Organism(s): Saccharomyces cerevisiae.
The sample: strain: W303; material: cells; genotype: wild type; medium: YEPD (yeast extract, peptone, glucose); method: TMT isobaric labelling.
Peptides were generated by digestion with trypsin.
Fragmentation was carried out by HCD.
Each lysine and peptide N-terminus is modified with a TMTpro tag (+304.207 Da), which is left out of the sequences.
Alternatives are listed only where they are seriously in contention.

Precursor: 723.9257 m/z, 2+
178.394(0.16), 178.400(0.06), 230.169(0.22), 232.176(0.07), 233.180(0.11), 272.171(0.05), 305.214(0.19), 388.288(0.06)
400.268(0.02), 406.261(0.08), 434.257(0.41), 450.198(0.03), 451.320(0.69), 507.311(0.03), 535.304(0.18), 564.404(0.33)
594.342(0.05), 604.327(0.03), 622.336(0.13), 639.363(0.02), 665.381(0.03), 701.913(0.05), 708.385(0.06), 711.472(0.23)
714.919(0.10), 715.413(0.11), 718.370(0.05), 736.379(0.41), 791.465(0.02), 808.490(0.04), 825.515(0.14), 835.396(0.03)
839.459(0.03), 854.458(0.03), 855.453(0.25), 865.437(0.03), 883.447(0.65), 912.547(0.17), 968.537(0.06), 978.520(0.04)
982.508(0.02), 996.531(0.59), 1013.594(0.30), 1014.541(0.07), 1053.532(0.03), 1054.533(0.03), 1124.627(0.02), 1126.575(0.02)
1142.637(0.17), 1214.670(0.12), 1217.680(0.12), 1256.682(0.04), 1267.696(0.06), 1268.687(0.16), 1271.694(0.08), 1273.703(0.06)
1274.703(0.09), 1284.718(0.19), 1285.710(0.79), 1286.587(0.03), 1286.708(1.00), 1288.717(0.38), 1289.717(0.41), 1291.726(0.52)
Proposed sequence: ETSNFIK
Confidence: 99%
Mods: only the fixed ones
Chemical formula: C53[13C]14H109N11[15N]4O19
Calculated monoisotopic mass: 1445.8375 Da
Explained intensity: 50%
Backbone bonds with an ion: 6 of 6
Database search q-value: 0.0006
Organism: Saccharomyces cerevisiae
Observed mass: 1445.837 Da
Stretches of unproven order: none
Annotated peaks: {"451.320": "y1+", "564.404": "y2+", "711.472": "y3+", "825.515": "y4+", "912.547": "y5+", "1013.594": "y6+", "434.257": "b1+", "535.304": "b2+", "622.336": "b3+", "736.379": "b4+", "883.447": "b5+", "996.531": "b6+", "808.490": "y4-NH3+", "604.327": "b3-H2O+", "718.370": "b4-H2O+", "865.437": "b5-H2O+", "978.520": "b6-H2O+", "406.261": "a1+", "594.342": "a3+", "708.385": "a4+", "855.453": "a5+", "968.537": "a6+", "714.919": "precursor-H2O++", "715.413": "precursor-NH3++", "450.198": "internal TSNF", "305.214": "tag ion"}